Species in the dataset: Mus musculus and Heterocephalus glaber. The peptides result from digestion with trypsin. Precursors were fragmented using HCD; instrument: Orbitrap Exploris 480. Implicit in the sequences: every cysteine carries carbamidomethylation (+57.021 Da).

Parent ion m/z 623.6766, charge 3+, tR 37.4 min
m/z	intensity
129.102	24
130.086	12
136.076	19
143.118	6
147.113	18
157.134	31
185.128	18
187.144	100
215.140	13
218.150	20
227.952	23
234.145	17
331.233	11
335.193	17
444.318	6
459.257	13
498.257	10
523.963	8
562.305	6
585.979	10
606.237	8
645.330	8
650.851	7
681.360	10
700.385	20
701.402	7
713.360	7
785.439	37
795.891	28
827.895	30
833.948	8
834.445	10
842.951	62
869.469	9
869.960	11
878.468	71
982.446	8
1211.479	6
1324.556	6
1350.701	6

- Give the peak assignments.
  - y1-18, 129.102
- y1-17, 130.086
- Imm-Y, 136.076
- y1, 147.113
- a2, 157.134
- b2, 185.128
- y2, 234.145
- y3, 335.193
- y4, 498.257
- y13^3, 523.963
- y14^3, 562.305
- y15^3, 585.979
- y5, 645.330
- y10^2, 650.851
- y11^2, 700.385
- y13^2, 785.439
- y14-18^2, 833.948
- y14-17^2, 834.445
- y14^2, 842.951
- y15-18^2, 869.469
- y15-17^2, 869.960
- y15^2, 878.468

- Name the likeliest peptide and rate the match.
  IADGIVKREEIFYTSK - near certain, 99%